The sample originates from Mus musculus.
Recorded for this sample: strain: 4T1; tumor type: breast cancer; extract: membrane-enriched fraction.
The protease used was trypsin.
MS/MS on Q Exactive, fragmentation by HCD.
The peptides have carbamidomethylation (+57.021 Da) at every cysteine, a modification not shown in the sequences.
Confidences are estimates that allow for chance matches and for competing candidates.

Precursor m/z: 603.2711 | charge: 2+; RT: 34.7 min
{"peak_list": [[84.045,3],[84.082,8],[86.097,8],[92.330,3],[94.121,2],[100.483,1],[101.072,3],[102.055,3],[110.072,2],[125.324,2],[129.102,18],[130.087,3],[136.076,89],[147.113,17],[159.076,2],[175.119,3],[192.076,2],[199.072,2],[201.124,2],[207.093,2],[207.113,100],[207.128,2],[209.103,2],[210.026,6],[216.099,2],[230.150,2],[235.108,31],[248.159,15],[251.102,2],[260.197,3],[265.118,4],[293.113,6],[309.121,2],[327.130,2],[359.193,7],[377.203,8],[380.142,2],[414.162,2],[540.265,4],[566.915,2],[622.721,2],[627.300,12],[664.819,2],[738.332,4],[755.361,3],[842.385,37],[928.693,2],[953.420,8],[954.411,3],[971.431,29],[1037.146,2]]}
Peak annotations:
* 147.113 = y1+
* 248.159 = y2+
* 377.203 = y3+
* 540.265 = y4+
* 627.300 = y5+
* 755.361 = y6+
* 842.385 = y7+
* 971.431 = y8+
* 235.108 = b2+
* 129.102 = y1-H2O+
* 130.087 = y1-NH3+
* 230.150 = y2-H2O+
* 359.193 = y3-H2O+
* 738.332 = y6-NH3+
* 953.420 = y8-H2O+
* 954.411 = y8-NH3+
* 207.113 = a2+
* 216.099 = internal SQ
* 251.102 = internal SY
* 265.118 = internal YE-CO
* 293.113 = internal YE
* 380.142 = internal YES
* 84.045 = imm(E-H2O)
* 84.082 = imm(K-NH3)
* 101.072 = imm(Q)
* 102.055 = imm(E)
* 136.076 = imm(Y)
Possible identities:
1) AYESQSYETK	near certain
Molecular formula: C52H76N12O21
Calculated monoisotopic mass: 1204.5248 Da
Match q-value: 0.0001
Protein match: SUN domain-containing protein 1 (Sun1, Q9D666)
Location: 270-279
Protein's organism: Mus musculus
Order not shown by the fragments: A1-Y2